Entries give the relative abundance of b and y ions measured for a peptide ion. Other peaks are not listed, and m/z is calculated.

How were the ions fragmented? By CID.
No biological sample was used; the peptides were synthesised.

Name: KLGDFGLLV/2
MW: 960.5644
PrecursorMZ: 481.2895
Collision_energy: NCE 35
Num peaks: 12
231.170 31 y2
242.186 6 b2
366.208 4 b7^2
401.276 3 y4
414.235 12 b4
422.750 58 b8^2
548.344 5 y5
561.303 5 b5
618.325 2 b6
720.393 3 y7
731.409 75 b7
844.493 100 b8

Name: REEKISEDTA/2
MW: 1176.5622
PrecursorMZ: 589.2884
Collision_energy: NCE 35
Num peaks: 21
191.103 2 y2
286.151 4 b2
306.130 3 y3
328.690 2 b5^2
372.206 6 b6^2
415.194 19 b3
435.172 1 y4
436.727 15 b7^2
494.241 100 b8^2
511.238 8 y9^2
522.204 14 y5
543.289 23 b4
544.765 48 b9^2
635.288 6 y6
656.373 40 b5
743.405 12 b6
763.383 6 y7
872.447 21 b7
892.426 4 y8
987.474 11 b8
1021.468 2 y9

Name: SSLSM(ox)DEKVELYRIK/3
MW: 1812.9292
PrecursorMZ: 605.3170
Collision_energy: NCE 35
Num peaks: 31
260.197 2 y2
288.155 2 b3
346.726 7 y5^2
375.187 2 b4
411.248 5 y6^2
416.298 5 y3
447.697 2 b8^2
460.782 5 y7^2
497.232 2 b9^2
522.223 2 b5
524.829 8 y8^2
561.753 3 b10^2
579.361 22 y4
589.351 12 y9^2
618.295 2 b11^2
637.250 3 b6
646.864 9 y10^2
692.445 28 y5
699.826 7 b12^2
720.382 36 y11^2
763.898 100 y12^2
766.292 6 b7
777.877 12 b13^2
820.440 95 y13^2
821.488 32 y6
834.419 9 b14^2
863.956 6 y14^2
894.387 6 b8
920.556 5 y7
993.456 3 b9
1122.498 3 b10